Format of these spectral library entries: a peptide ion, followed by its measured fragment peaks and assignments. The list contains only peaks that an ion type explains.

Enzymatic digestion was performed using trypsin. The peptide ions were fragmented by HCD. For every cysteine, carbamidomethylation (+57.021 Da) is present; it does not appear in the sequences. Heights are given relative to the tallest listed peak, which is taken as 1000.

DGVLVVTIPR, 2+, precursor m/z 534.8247
74.060|33 immonium T
86.097|1000 immonium L/I
88.040|55 a1
112.087|36 immonium R-17
158.093|18 y1-17
173.056|77 b2
173.128|36 internal VT-28
175.119|130 y1
183.114|31 internal VT-18
185.164|105 internal VL-28
187.144|49 internal TI-28
197.128|17 internal TI-18
201.124|51 internal VT
213.160|52 internal VL
215.140|20 internal TI
244.129|108 a3
255.145|161 y2-17
272.124|303 b3
272.170|114 y2
368.226|24 y3-17
385.209|45 b4
486.301|82 y4
585.372|194 y5
684.440|173 y6
797.525|94 y7
Confidence: 99%

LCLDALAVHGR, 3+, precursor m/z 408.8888
86.097|1000 immonium L/I
88.040|20 immonium D
110.072|178 immonium H
112.087|27 immonium R-17
133.043|77 immonium C(cam)
143.118|40 internal AV-28
157.134|90 internal AL-28
158.092|31 y1-17
159.077|26 internal DA-28
171.113|21 internal AV
175.119|141 y1
185.104|53 y3^2
185.129|41 internal AL
187.072|27 internal DA
195.088|20 internal HG
201.123|104 internal LD-28
229.119|86 internal LD
232.141|58 y2
237.135|24 internal VH
246.127|172 a2
270.156|18 y5^2
274.122|63 b2
300.155|86 internal LDA
308.173|17 internal AVH
326.697|17 y6^2
352.174|41 y3-17
369.200|93 y3
371.191|25 internal DALA
389.148|43 internal CLD
460.187|11 internal CLDA
468.269|68 y4
522.276|24 y5-17
539.305|148 y5
652.391|46 y6
723.424|64 y7
838.454|73 y8
951.536|14 y9
Confidence: 99%

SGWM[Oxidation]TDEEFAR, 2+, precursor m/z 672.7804
102.055|96 immonium E
112.087|69 immonium R-17
120.081|186 immonium F
145.061|69 b2
158.093|79 y1-17
159.091|1000 immonium W
175.119|330 y1
229.129|57 y2-17
246.156|65 y2
331.140|71 b3
393.225|84 y3
414.174|47 b4-64
522.264|78 y4
651.305|155 y5
766.329|83 y6
867.377|172 y7
950.415|107 y8-64
Confidence: 99%

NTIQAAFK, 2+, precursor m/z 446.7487
74.061|222 immonium T
84.045|208 immonium Q-17
84.081|678 immonium K-17
86.097|1000 immonium L/I
87.056|298 a1
101.071|164 immonium Q
101.108|39 immonium K
120.081|435 immonium F
129.103|591 y1-18
130.087|245 y1-17
147.113|398 y1
188.103|252 a2
198.088|140 b2-18
216.098|141 b2
271.141|109 internal QAA
276.171|37 y2-18
294.182|224 y2
311.172|33 b3-18
313.187|86 internal IQA
365.219|113 y3
384.224|29 internal IQAA
418.208|32 internal QAAF
436.256|161 y4
547.289|138 y5-17
564.314|92 y5
677.401|60 y6
Confidence: 99%

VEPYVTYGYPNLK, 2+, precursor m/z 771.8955
129.102|125 y1-18
130.086|78 y1-17
136.076|593 immonium Y
147.113|98 y1
201.123|362 a2
229.117|180 b2
242.187|41 y2-18
260.196|157 y2
322.139|97 internal TYG
325.187|270 internal PNL
326.174|29 b3
357.213|81 y3-17
360.191|177 internal PYV
374.239|96 y3
384.158|35 internal YGY
421.208|32 internal VTYG
453.282|37 y4-18
454.266|162 y4-17
461.239|60 internal PYVT
471.293|1000 y4
485.200|37 internal TYGY
634.354|64 y5
691.378|133 y6
854.445|127 y7
955.491|160 y8
1054.547|89 y9
Confidence: 99%

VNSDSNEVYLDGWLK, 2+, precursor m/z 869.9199
129.102|832 y1-18
130.086|316 y1-17
136.075|1000 immonium Y
147.113|374 y1
159.091|667 immonium W
186.123|179 a2
197.092|221 b2-17
214.118|470 b2
260.196|407 y2
284.124|154 b3-17
286.141|82 internal LDG
301.155|81 b3
325.152|96 internal NEV-18
343.162|155 internal NEV
359.133|164 internal DGW
503.293|468 y4
618.326|204 y5
731.412|141 y6
894.468|256 y7
993.550|131 y8
1236.622|98 y10
Confidence: 99%